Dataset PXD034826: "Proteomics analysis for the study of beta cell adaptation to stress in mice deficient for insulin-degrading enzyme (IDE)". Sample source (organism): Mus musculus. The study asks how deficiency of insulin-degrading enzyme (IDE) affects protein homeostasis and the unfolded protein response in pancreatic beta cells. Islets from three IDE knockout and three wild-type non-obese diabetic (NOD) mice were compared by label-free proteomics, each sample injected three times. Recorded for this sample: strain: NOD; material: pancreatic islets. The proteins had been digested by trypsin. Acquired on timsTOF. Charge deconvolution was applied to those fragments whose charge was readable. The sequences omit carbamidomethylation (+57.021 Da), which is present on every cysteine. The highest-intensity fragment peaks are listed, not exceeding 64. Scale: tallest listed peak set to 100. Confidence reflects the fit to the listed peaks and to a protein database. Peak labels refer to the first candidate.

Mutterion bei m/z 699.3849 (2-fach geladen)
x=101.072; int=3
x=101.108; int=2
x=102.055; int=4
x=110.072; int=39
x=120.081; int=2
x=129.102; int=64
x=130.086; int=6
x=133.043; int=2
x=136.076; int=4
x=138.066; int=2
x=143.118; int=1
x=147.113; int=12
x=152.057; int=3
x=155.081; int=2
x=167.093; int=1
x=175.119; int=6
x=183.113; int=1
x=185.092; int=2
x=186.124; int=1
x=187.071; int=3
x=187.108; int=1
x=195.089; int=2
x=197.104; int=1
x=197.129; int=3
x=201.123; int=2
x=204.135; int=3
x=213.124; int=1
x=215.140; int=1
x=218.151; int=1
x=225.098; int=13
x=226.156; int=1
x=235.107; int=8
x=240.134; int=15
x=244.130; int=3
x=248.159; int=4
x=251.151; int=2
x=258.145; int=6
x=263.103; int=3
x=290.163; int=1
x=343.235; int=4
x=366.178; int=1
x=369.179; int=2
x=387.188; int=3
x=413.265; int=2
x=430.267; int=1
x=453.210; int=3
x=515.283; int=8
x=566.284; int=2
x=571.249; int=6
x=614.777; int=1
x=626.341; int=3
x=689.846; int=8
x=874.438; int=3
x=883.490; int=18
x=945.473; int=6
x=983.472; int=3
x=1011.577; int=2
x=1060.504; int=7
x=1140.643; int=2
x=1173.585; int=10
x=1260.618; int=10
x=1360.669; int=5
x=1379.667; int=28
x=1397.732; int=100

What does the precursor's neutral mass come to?
Using (m/z − 1.00728) × 2, the mass is 1396.755 Da.

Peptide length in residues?
Residue count: 12.

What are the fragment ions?
147.113 [y1]; 343.235 [y3]; 430.267 [y4]; 883.490 [y8]; 1011.577 [y9]; 258.145 [b2]; 387.188 [b3]; 515.283 [b4]; 129.102 [y1-H2O]; 130.086 [y1-NH3]; 240.134 [b2-H2O]; 369.179 [b3-H2O]; 101.108 [a1]; 101.072 [imm Q]; 102.055 [imm E]

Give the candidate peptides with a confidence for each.
KEEKPEVQSPVK (prob. 99%)